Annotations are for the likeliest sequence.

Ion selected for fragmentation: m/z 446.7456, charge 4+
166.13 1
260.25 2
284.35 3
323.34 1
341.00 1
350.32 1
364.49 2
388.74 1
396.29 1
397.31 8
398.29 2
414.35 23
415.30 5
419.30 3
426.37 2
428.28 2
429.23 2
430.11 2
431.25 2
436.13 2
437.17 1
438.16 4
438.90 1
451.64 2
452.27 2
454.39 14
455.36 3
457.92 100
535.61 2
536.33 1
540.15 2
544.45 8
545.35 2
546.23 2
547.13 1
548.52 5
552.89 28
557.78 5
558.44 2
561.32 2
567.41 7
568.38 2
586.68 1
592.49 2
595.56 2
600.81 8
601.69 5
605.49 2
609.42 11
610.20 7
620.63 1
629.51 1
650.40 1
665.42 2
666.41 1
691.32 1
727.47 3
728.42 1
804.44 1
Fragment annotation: y(5)^2 (284.35), y(3) (397.31), y(3)+i (398.29), b(4) (414.35), b(4)+i (415.30), y(4) (454.39), y(4)+i (455.36), y(12)^3 (457.92), y(10)^2 (548.52), b(10)^2 or y(15)^3 (552.89), y(5) (567.41), y(5)+i (568.38), b(11)-H2O^2 or b(11)-NH3^2 (600.81), b(11)^2 (609.42)
Interpretation: KGIDFKEDGNILGHKL (prob. 99%)
Modifications: none; Elemental formula: C80H130N22O24; Theoretical neutral mass: 1782.9628 Da; Precursor error: -5.3 ppm; Share of listed intensity explained: 70%; Protein: Green fluorescent protein (GFP, P42212); Position in protein: 126-141; Measured neutral mass: 1782.953 Da; Order not fixed by the main ion series: K1-D4, F5-K6, E7-I11, H14-L16

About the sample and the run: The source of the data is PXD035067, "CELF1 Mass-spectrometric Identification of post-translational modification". Sample source (organism): Homo sapiens. Experimental condition: strain: MCF-10A; material: cells, GFP-CELF1 immunoprecipitate gel band; genotype: overexpression of GFP-tagged wild-type CELF1; extract: chymotrypsin digest. Protease for the digest: chymotrypsin. Instrument = Orbitrap Fusion Lumos; fragmentation = CID. The fragment scans are low resolution (about ±0.5 m/z).